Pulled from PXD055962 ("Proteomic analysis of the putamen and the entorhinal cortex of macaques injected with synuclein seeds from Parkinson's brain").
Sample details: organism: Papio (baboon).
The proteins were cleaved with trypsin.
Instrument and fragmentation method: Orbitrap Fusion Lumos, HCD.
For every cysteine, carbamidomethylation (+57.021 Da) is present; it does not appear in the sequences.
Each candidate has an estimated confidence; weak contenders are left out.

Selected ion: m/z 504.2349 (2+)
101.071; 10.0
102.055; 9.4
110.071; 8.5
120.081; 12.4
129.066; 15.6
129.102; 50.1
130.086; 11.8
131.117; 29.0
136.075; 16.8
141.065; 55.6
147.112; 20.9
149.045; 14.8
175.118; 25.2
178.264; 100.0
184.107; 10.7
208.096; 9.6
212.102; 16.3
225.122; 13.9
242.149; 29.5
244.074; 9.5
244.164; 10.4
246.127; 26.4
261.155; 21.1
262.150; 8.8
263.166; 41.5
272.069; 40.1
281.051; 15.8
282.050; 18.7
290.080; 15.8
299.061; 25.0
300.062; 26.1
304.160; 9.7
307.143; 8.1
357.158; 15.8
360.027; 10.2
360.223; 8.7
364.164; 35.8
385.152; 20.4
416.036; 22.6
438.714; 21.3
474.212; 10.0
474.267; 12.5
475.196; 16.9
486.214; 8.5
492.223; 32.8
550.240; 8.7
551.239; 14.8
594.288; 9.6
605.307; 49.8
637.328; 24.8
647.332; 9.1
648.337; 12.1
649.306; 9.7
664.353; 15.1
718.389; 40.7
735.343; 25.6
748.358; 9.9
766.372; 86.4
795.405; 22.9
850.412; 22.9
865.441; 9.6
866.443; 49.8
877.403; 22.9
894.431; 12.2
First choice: ECIIQGCK, almost certain, 99%
Mass error: -2.3 ppm
Cleavages seen: 6 of 7
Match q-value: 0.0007
Measured neutral mass: 1006.455 Da
Fragment assignments:
- 129.102: y_1-H2O
- 605.307: y_5
- 718.389: y_6
- 272.069: b_2-H2O
- 364.164: y_3
- 492.223: y_4
- 147.112: y_1
- 385.152: b_3-H2O
- 475.196: y_4-NH3
- 290.080: b_2
- 130.086: y_1-NH3
- 101.071: Q immonium
- 474.212: y_4-H2O
- 102.055: a_1
- 307.143: y_2